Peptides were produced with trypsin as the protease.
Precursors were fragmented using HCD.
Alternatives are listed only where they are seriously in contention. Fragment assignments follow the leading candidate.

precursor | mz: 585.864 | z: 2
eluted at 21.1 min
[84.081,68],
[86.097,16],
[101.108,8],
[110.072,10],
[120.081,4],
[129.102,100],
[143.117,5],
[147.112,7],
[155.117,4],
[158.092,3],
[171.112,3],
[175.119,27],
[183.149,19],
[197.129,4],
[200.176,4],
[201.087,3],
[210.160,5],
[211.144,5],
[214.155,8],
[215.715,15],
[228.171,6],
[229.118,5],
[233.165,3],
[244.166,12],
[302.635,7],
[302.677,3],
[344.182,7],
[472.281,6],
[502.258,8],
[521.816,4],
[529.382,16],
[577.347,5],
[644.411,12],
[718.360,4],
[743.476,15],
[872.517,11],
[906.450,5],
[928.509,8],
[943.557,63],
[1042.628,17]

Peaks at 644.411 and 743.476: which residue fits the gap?
The peaks are 99.065 apart, matching valine (V) with residue mass 99.068.

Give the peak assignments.
- y1+ +R, 175.119
- y4+ +LLK, 529.382
- y5+ +D, 644.411
- y6+ +V, 743.476
- y7+ +E, 872.517
- y8+ +A, 943.557
- y8++, 472.281
- y9+ +V, 1042.628
- y9++, 521.816
- b2+ +KV, 228.171
- y1-NH3+, 158.092
- b2-H2O+, 210.160
- b2-NH3+, 211.144
- a1+, 101.108
- a2+, 200.176
- prec-NH3++, 577.347
- int VA-CO, 143.117
- int VA, 171.112
- int AE, 201.087
- int EV, 229.118
- immonium K-NH3, 84.081
- immonium L/I, 86.097

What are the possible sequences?
1) KVAEVDLLKR, probability 99%

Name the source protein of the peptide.
Lamin dm0 (EmuJ_000973500, A0A068YB74), residues 329 to 338.

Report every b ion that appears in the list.
b2.

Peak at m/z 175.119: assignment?
The identity of the m/z 175.119 peak is y1+: the last residue (R), charge 1+.

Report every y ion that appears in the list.
y1, y4, y5, y6, y7, y8 and y9.